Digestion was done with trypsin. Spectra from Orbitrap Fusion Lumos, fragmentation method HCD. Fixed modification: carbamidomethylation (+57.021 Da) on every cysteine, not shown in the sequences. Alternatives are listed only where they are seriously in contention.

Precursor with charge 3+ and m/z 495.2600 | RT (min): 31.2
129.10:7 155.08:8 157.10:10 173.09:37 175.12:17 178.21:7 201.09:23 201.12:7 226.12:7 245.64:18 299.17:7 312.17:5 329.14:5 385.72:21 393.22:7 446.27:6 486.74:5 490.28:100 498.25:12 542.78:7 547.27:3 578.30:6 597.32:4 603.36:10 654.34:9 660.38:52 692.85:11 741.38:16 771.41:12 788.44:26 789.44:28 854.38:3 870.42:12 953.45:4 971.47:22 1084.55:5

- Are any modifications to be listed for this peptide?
  No modification to report.

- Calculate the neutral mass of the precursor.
  In daltons, 1482.758, from (m/z − 1.00728) × 3.

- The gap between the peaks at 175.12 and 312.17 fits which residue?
  Subtraction gives 137.05, which matches the residue mass of histidine (H) (137.06).

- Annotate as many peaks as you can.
  971.47: y8
175.12: y1
741.38: y6
498.25: y3
870.42: y7
692.85: y13²⁺
157.10: b2
654.34: y5
129.10: a2
542.78: y9²⁺
578.30: y10²⁺
1084.55: y9
312.17: y2
953.45: y8-H2O
597.32: y4

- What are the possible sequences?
  VGATALTESGVWHR
Confidence: confident, 99%
Further peaks fit a co-eluting peptide: AEQGLPFAR/2 at m/z 494.76, with b2 201.09, b3 329.14, y3 393.22, y4 490.28, y5 603.36, y6 660.38, y7 788.44